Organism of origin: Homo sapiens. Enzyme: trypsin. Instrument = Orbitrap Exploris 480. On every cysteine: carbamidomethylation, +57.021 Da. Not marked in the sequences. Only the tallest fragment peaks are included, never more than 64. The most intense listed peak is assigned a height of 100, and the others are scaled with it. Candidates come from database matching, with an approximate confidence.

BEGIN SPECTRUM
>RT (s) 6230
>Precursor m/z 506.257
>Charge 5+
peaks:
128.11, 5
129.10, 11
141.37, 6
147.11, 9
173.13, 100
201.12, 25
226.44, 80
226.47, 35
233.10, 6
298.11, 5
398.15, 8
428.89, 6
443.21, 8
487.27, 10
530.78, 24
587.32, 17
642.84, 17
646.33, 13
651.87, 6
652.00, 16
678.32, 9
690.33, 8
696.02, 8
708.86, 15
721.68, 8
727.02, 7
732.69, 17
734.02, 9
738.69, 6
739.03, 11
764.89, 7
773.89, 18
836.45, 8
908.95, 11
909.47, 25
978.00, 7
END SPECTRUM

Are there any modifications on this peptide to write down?
No, nothing to report.

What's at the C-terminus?
Lysine (K)

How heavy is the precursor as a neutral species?
A neutral mass of 2526.249 Da follows from (m/z − 1.00728) × 5.

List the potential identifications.
ISIEMHGTLEDQLSHLRQYEK (99%)

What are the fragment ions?
129.10 [y1-18] | 147.11 [y1] | 173.13 [a2] | 201.12 [b2] | 398.15 [int EMH] | 487.27 [y7(2+)] | 530.78 [y8(2+)] | 587.32 [y9(2+)] | 642.84 [y10-17(2+)] | 652.00 [y16(3+)] | 708.86 [y11(2+)] | 738.69 [y18(3+)] | 739.03 [y18(3+) iso1] | 764.89 [y12-17(2+)] | 836.45 [y6] | 908.95 [y15(2+)]

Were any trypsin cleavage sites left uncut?
Cleavage was missed after R17, for a total of 1.

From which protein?
Alpha-actinin-1 (ACTN1, P12814), residues 656 to 676.

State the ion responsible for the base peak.
m/z 173.13 is labelled a2, which refers to the first 2 residues (IS), charge 1+, minus CO.